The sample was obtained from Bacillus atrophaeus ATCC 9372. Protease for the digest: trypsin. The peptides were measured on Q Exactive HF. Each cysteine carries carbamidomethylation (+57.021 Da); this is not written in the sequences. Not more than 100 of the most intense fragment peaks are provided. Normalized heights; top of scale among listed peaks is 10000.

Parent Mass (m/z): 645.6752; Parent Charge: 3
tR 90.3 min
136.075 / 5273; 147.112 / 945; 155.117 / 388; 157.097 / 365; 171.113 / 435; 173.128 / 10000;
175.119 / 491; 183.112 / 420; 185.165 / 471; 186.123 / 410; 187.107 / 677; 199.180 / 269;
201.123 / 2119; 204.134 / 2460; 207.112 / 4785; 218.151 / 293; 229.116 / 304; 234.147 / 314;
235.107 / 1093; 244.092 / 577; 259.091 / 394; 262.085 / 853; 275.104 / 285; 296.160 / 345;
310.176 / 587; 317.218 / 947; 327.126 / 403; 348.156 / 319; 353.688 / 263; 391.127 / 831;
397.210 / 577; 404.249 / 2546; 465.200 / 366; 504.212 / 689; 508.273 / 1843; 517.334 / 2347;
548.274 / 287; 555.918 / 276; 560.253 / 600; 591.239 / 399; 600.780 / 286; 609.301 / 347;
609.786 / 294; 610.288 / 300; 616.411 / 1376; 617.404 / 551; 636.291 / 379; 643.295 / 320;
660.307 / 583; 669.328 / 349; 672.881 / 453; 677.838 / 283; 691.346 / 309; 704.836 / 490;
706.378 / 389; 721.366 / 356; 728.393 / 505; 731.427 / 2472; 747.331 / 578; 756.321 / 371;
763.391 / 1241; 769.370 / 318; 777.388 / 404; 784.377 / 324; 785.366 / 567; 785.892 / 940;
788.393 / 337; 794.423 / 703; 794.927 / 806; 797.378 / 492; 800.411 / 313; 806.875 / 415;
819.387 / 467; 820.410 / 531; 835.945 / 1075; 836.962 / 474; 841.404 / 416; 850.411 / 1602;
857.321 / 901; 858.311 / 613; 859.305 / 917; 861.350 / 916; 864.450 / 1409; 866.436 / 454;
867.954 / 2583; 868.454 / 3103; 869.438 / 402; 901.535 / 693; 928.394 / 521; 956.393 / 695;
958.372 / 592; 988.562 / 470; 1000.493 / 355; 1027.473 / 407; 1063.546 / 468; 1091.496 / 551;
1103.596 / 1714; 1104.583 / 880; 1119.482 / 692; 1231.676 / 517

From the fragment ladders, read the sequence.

The precursor, m/z 645.6752 with charge state 3+, has neutral mass 1934.004 Da.

For the y series, read from the C-terminus and start from water plus a proton (19.018):
y1 147.112: +128.094 = K
y2 204.134: +57.022 = G
y3 317.218: +113.084 = L/I
y4 404.249: +87.031 = S
y5 517.334: +113.085 = L/I
y6 616.411: +99.077 = V
y7 731.427: +115.016 = D
y9 901.535: +170.108 = tentatively A + V, or G + L/I, order unknown
y10 988.562: +87.027 = S
y11 1103.596: +115.034 = D
y12 1231.676: +128.080 = K
Last y -> MH+ (whole peptide): 703.34 = unidentified residues

b series, reading in from the N-terminus, initial value a proton (1.007):
b2 201.123: +200.116 = tentatively L/I + S, or T + V, order unknown
b3 348.156: +147.033 = M(+15.99)
b5 591.239: +243.083 = tentatively D + Q, or E + N, or G + W, order unknown
b(n) 1091.496: +500.257 = unidentified residues

From b 591.239, y 1231.676 and the neutral mass: 113.10 = L/I
From b 1091.496, y 901.535 and the neutral mass: 57.01 = G
From b 1091.496, y 731.427 and the neutral mass: 113.10 = L/I

What the steps support is [gap 200.116]M(+15.99)[gap 243.083]LKDSGLDVLSLGK; they leave the rest open. Any L could be I.

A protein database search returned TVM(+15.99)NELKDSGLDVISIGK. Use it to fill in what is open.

- TV: calculated 200.116, observed 200.116
- NE: calculated 243.086, observed 243.083
Whole peptide: calculated 1934.003 Da, measured 1934.004.

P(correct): 99%
Peaks accounted for:
147.11  y1+
204.13  y2+
317.22  y3+
404.25  y4+
517.33  y5+
616.41  y6+
731.43  y7+
901.54  y9+
988.56  y10+
1103.60  y11+
1231.68  y12+
672.88  y13++
794.42  y15++
867.95  y16++
201.12  b2+
348.16  b3+
591.24  b5+
1091.50  b10+
660.31  b12++
866.44  b16++
186.12  y2-H2O+
187.11  y2-NH3+
728.39  y14-H2O++
835.95  y16-CH4SO++
183.11  b2-H2O+
173.13  a2+
171.11  int GL
229.12  int LD
244.09  int NE
262.09  int M(+15.99)N
391.13  int M(+15.99)NE
504.21  int M(+15.99)NEL
794.93  y15++ isotope
868.45  y16++ isotope